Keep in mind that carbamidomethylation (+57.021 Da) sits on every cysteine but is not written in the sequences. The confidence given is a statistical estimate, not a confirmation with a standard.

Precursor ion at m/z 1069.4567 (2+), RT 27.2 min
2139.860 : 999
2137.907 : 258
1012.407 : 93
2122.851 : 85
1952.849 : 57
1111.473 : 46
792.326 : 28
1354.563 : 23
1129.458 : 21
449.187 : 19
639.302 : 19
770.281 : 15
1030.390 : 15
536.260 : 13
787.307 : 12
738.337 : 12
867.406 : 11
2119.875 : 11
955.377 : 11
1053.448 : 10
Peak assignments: y6 at 738.337 | y17 at 1952.849 | b6 at 639.302 | b8 at 867.406
Interpretation: ANPQEVLDGESMEDSPEYK (prob. 0.60)
Measured neutral mass: 2136.899 Da

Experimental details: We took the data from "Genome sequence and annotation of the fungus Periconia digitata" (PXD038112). Derived from Periconia digitata. Sample conditions: strain: Y3 (CNCM I-4278); material: mycelium. The digesting enzyme was trypsin. Acquisition instrument: timsTOF Pro.